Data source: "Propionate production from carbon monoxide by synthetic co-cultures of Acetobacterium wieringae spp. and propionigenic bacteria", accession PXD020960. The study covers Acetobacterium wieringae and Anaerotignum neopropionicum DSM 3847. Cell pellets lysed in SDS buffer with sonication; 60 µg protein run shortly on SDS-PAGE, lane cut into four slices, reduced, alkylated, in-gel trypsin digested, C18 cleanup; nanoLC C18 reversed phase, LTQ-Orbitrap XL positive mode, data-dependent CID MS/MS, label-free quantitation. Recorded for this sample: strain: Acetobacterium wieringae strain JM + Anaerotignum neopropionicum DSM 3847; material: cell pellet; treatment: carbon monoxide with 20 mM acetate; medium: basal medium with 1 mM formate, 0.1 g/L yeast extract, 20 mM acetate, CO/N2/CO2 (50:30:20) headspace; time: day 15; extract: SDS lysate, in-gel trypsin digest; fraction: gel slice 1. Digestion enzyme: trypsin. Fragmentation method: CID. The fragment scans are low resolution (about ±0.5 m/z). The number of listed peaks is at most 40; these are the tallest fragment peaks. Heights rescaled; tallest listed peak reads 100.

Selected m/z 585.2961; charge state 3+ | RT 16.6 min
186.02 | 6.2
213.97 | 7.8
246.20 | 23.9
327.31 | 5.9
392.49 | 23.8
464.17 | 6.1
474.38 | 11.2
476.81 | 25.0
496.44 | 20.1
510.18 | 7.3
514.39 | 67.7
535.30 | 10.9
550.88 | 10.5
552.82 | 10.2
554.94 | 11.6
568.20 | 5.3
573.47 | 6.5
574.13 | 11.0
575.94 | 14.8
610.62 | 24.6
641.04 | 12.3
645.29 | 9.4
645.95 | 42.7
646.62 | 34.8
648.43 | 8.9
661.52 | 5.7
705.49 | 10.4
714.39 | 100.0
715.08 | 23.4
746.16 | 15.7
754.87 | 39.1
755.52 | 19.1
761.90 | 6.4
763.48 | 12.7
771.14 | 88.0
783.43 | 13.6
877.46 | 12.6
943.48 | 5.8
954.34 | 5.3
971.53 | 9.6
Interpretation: NVIHAVEAHHGDVEAR
P(correct): 99%
Modifications: none | Elemental formula: C74H116N26O24 | Calculated monoisotopic mass: 1752.8656 Da | Matched intensity: 74% | From protein: Ribonuclease Y (rny, A0A1F2PHB9) | Location: 392-407 | Protein's organism: Acetobacterium wieringae | Stretches of unproven order: N1-V2, V6-E7, A8-H9, G11-D12, V13-E14, A15-R16
Labelled peaks:
ion	m/z
a2	186.02
b2	213.97
y2	246.20
b3	327.31
y7²⁺	392.49
b4	464.17
y4	474.38
y13³⁺	476.81
y9²⁺	496.44
y14³⁺	514.39
b5	535.30
b10²⁺	554.94
y11²⁺	610.62
b12²⁺	641.04
y12²⁺	645.95
y13-H2O²⁺	705.49
y13²⁺	714.39
b14²⁺	754.87
y14-H2O²⁺	761.90
b7	763.48
y14²⁺	771.14
y7	783.43
b9	971.53